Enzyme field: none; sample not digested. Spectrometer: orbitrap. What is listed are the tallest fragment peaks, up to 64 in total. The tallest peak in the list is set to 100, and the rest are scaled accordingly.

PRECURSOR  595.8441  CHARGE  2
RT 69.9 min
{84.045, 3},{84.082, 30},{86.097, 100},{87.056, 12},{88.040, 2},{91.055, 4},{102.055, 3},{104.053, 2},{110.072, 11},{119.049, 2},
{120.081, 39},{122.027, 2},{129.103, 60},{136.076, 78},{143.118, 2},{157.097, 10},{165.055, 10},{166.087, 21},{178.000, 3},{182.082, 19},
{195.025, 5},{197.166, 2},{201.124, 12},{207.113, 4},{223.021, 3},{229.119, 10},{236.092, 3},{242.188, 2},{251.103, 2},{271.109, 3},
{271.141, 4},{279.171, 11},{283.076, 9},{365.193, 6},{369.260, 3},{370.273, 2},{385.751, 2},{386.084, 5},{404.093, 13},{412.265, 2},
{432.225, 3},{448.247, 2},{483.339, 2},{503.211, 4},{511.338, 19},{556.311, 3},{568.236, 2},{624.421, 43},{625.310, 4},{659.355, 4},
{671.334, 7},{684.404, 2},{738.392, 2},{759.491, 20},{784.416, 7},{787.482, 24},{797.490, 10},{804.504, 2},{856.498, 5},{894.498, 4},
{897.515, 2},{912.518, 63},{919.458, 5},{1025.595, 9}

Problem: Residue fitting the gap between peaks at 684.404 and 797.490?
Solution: With a residue mass of 113.084, leucine or isoleucine (L/I) matches the gap of 113.086.

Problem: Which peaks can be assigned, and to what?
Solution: imm(E-18) 84.045; imm(K-17) 84.082; imm(L/I) 86.097; imm(D) 88.040; imm(E) 102.055; imm(F) 120.081; y1 166.087; b2 242.188; y2 279.171; b9-17^2+ 448.247; b7 684.404; b8 797.490; b9-18 894.498; b9 912.518; b10 1025.595

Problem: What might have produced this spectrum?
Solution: KIKEAGGIDLF
Assignment confidence: very strong
Other possibilities: nothing close

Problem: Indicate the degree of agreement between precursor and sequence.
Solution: Calculated m/z 595.8426 implies an error of +2.5 ppm.

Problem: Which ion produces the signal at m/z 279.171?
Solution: You are looking at y2 at m/z 279.171, which corresponds to the last 2 residues (LF), charge 1+.

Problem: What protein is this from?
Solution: Glucosamine-6-phosphate deaminase 2 (GNPDA2, Q8TDQ7), residues 124 to 134.